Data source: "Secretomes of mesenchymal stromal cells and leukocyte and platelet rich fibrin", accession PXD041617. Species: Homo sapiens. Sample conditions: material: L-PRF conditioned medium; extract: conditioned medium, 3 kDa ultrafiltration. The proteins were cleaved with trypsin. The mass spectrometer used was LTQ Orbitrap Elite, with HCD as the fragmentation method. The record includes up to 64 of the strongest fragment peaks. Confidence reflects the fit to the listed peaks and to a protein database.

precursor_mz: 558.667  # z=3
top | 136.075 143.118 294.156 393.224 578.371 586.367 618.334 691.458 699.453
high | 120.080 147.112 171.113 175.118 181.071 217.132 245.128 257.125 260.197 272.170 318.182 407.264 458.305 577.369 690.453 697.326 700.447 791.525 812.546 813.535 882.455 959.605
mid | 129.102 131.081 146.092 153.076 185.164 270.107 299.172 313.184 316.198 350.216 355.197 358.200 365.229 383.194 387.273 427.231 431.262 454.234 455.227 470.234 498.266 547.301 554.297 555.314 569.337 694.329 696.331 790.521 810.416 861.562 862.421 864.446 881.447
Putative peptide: (+43.01)-HLVPGAPFLLQALVR
Assignment confidence: highly likely
Cleavages seen: 12 of 14
Measured neutral mass: 1672.979 Da
Order not shown by the fragments: P4-G5, L13-V14
Identified fragments: {"y1": 175.12, "y3": 387.27, "y4": 458.31, "y5": 586.37, "y6": 699.45, "y7": 812.55, "y8": 959.61, "b1": 181.07, "b2": 294.16, "b3": 393.22, "b5": 547.30, "b6": 618.33, "b7^2": 358.20, "y5-NH3": 569.34, "a1": 153.08, "a3": 365.23, "immonium F": 120.08}